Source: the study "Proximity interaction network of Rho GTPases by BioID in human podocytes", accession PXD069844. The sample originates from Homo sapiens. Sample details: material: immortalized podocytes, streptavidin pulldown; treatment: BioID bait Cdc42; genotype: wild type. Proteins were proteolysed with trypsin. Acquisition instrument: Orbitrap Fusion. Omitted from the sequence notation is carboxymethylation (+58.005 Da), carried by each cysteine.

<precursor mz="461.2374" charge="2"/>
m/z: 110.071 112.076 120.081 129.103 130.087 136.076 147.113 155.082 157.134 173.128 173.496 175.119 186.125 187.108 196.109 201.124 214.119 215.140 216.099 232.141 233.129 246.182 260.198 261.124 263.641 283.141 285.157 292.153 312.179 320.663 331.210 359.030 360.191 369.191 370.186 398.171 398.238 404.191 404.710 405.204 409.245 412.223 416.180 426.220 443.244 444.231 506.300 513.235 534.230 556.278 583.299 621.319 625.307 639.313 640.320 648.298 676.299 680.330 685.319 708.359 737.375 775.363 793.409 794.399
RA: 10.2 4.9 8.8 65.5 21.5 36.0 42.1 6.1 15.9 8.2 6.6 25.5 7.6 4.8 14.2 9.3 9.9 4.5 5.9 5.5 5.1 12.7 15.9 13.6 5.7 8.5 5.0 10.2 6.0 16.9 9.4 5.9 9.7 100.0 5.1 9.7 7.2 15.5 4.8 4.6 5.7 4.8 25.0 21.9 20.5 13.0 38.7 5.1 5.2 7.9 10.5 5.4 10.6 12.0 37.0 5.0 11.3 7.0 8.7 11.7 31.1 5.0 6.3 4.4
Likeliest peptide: (fo)-GKSDPYVK
Assignment confidence: very likely
Error: -0.1 ppm
Explained intensity: 38%
Neutral mass: 920.460 Da
Fragment ions:
m/z 129.103: y(1)-18
m/z 130.087: y(1)-17
m/z 136.076: imm Y
m/z 147.113: y(1)
m/z 186.125: a(2)
m/z 196.109: b(2)-18
m/z 214.119: b(2)
m/z 246.182: y(2)
m/z 283.141: b(3)-18
m/z 360.191: internal PYV
m/z 398.171: b(4)-18
m/z 409.245: y(3)
m/z 416.180: b(4)
m/z 506.300: y(4)
m/z 513.235: b(5)
m/z 648.298: a(6)
m/z 676.299: b(6)
m/z 708.359: y(6)
m/z 775.363: b(7)